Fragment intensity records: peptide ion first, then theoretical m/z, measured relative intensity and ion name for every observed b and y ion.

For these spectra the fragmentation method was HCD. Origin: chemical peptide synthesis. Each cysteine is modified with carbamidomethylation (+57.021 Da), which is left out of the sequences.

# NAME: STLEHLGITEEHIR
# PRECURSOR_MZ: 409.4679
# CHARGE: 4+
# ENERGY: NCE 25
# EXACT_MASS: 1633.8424
Product m/z|Abund|ion
175.1190|115|y1
189.0870|206|b2
277.6559|118|y4²⁺
288.2030|102|y2
392.7010|238|y6²⁺
402.2193|409|y10³⁺
425.2619|130|y3
445.2335|330|y11³⁺
449.2431|99|y7²⁺
477.7538|244|y8²⁺
482.9282|999|y12³⁺
516.6107|350|y13³⁺
534.2958|202|y9²⁺
554.3045|186|y4
602.8253|313|y10²⁺
667.3466|195|y11²⁺
683.3471|153|y5
784.3948|196|y6
954.5003|40|y8

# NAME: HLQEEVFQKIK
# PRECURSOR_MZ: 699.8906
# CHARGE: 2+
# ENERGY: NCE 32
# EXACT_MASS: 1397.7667
Product m/z|Abund|ion
147.1128|160|y1
251.1503|999|b2
260.1969|224|y2
379.2088|75|b3
388.2918|127|y3
508.2514|103|b4
516.3504|56|y4
626.8379|300|b10²⁺
631.3611|125|y10²⁺
637.2940|132|b5
663.4188|96|y5
736.3624|351|b6
762.4872|56|y6
883.4308|247|b7
891.5298|89|y7
1011.4894|313|b8
1020.5724|200|y8
1139.5844|109|b9
1148.6310|494|y9
1261.7151|187|y10

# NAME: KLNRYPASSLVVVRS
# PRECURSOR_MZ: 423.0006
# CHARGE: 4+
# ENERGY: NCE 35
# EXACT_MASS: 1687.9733
Product m/z|Abund|ion
106.0499|239|y1
181.1133|9|y3²⁺
230.6475|38|y4²⁺
242.1863|35|b2
262.1510|89|y2
338.2005|29|b5²⁺
356.2292|110|b3
361.2194|533|y3
386.7269|17|b6²⁺
422.2454|80|b7²⁺
460.2878|999|y4
465.7614|100|b8²⁺
483.2720|17|y13³⁺
509.2774|216|b9²⁺
512.3303|35|b4
559.3562|243|y5
565.8195|62|b10²⁺
615.3537|13|b11²⁺
672.4403|9|y6
675.3937|32|b5
843.4835|23|b7
930.5156|12|b8
1017.5476|47|b9
1130.6317|9|b10

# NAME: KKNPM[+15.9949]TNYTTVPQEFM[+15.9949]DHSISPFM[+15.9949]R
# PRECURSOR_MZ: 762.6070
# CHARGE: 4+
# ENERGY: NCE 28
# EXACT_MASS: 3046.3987
Product m/z|Abund|ion
129.1022|100|b2²⁺
175.1190|43|y1
257.1972|15|b2
371.2401|26|b3
497.2448|34|b8²⁺
547.7686|55|b9²⁺
566.2755|89|y4
585.2606|420|y14³⁺
598.2924|142|b10²⁺
615.3283|23|b5
618.2834|26|y15³⁺
647.8267|148|b11²⁺
653.3076|91|y5
700.3103|37|y11²⁺
716.3760|22|b6
764.8316|54|y12²⁺
766.3916|37|y6
828.8609|47|y13²⁺
853.4236|59|y7
877.3873|999|y14²⁺
926.9214|60|y15²⁺
977.4453|83|y16²⁺
990.4825|23|y8
993.4822|27|b8
1027.9691|42|y17²⁺
1195.5776|29|b10
1294.6460|43|b11

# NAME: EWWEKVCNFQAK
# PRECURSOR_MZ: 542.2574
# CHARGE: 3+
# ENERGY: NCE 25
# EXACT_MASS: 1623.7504
Product m/z|Abund|ion
147.1128|17|y1
218.1499|27|y2
247.1421|3|y4²⁺
304.1635|3|y5²⁺
316.1292|79|b2
346.2085|16|y3
384.1789|21|y6²⁺
429.7109|2|b6²⁺
433.7131|21|y7²⁺
493.2769|35|y4
497.7606|295|y8²⁺
502.2085|2|b3
562.2819|477|y9²⁺
607.3198|68|y5
655.3215|999|y10²⁺
748.3612|24|y11²⁺
767.3505|97|y6
858.4145|3|b6
866.4189|54|y7
994.5139|21|y8
1123.5564|3|y9

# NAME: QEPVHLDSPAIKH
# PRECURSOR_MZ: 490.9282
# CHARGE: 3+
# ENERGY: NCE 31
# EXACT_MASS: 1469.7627
Product m/z|Abund|ion
156.0768|999|y1
199.1315|4|y3²⁺
258.1085|81|b2
283.1765|236|y5²⁺
284.1717|131|y2
296.1479|16|b5²⁺
326.6925|118|y6²⁺
384.2060|8|y7²⁺
397.2558|70|y3
410.2034|7|b7²⁺
440.7480|41|y8²⁺
453.7194|3|b8²⁺
468.2929|95|y4
509.2774|232|y9²⁺
537.7643|4|b10²⁺
558.8116|32|y10²⁺
565.3456|136|y5
591.2885|18|b5
607.3380|266|y11²⁺
652.3777|71|y6
658.3539|13|b12²⁺
671.8593|17|y12²⁺
704.3726|7|b6
767.4046|79|y7
819.3995|3|b7
880.4887|52|y8
906.4316|5|b8
1017.5476|12|y9
1074.5215|15|b10
1187.6055|11|b11

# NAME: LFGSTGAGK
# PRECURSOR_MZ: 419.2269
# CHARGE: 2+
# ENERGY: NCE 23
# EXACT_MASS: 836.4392
Product m/z|Abund|ion
147.1128|12|y1
204.1343|16|y2
261.1598|260|b2
275.1714|6|y3
318.1812|23|b3
332.1928|12|y4
362.6848|59|y8²⁺
433.2405|36|y5
520.2725|43|y6
577.2940|999|y7
724.3624|282|y8

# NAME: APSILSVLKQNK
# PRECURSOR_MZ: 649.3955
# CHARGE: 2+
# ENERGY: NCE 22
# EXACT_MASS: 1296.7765
Product m/z|Abund|ion
147.1128|223|y1
169.0972|141|b2
256.1292|174|b3
261.1557|804|y2
369.2133|429|b4
389.2143|380|y3
482.2973|472|b5
517.3093|345|y4
521.8346|155|y9²⁺
565.3506|524|y10²⁺
569.3293|92|b6
613.8770|762|y11²⁺
630.3933|385|y5
668.3978|126|b7
729.4617|221|y6
781.4818|168|b8
816.4938|999|y7
909.5768|126|b9
929.5778|771|y8
1037.6354|87|b10
1129.6940|292|y10
1151.6783|116|b11